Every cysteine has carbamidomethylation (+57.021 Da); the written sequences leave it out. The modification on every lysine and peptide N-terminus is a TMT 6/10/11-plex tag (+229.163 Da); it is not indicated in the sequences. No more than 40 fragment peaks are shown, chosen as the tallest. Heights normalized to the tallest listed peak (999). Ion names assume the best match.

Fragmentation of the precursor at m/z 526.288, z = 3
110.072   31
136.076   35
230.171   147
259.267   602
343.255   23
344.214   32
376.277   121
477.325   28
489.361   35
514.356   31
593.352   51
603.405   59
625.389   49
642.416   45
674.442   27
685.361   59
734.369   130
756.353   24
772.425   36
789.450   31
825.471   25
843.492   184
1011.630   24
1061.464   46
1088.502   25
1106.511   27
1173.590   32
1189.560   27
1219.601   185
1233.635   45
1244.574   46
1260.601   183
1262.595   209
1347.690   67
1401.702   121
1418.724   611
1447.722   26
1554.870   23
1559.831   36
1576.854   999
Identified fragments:
376.277: y1 +K
489.361: y2 +L
344.214: b1 +N
756.353: b4 +FQD(na)
1088.502: b7 +QFG
1576.854: parent
230.171: intact tag
First choice: NFQDQFGLK + a sodium ion in place of a proton (+21.982 Da) (site open)
Reliability: 40%
Close rivals: nothing close
Measured neutral mass: 1575.842 Da

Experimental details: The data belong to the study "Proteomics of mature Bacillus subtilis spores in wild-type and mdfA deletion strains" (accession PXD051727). The sample was taken from Bacillus subtilis PY79. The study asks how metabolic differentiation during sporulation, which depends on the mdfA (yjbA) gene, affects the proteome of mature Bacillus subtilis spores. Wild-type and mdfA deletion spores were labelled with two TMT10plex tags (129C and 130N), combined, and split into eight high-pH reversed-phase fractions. Sample conditions: strain: PY79; material: mature spores; extract: high pH reversed-phase peptide fraction; fraction: 6. Digestion of the proteins employed trypsin. The measurements were made on Orbitrap Fusion.